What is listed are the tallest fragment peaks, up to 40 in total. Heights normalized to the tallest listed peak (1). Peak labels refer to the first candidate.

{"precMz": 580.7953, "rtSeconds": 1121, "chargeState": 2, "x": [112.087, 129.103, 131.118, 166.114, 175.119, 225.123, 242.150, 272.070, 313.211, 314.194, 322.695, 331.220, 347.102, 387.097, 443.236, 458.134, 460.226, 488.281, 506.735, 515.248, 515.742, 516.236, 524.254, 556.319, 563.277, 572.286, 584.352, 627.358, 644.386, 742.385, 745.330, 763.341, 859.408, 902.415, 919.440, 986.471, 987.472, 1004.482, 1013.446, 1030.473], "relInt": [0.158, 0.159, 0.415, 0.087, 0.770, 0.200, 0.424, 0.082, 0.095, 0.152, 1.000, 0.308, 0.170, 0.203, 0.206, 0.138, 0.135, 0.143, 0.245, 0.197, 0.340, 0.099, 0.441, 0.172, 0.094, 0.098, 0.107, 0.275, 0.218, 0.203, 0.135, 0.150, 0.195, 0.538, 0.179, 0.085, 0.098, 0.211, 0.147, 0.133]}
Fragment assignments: y1+ 175.12, y2+ 331.22, y5+ 644.39, y5++ 322.70, y7+ 919.44, y7++ 460.23, y8++ 524.25, b2+ 242.15, b8+ 986.47, y2-H2O+ 313.21, y2-NH3+ 314.19, y3-NH3+ 443.24, y4-NH3+ 556.32, y5-NH3+ 627.36, y6-NH3+ 742.39, y7-NH3+ 902.42, y8-NH3+ 1030.47, y8-H2O++ 515.25, y8-NH3++ 515.74, b2-NH3+ 225.12, p-NH3++ 572.29, internal C(+57.02)DA 347.10, imm R-NH3 112.09, b8+ M+1 987.47
Possible identities:
1. IQC(+57.02)DALERR - very strong
PTMs: carbamidomethylation on C3
Chemical formula: C46H81N17O16S
Precursor mass error: -0.6 ppm
Measured neutral mass: 1159.576 Da

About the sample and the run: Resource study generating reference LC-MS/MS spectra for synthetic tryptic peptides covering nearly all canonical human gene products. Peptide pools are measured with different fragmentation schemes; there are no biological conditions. Sample conditions: run type: standard. Tandem mass spectra were obtained by HCD. The sample consists of synthetic peptides.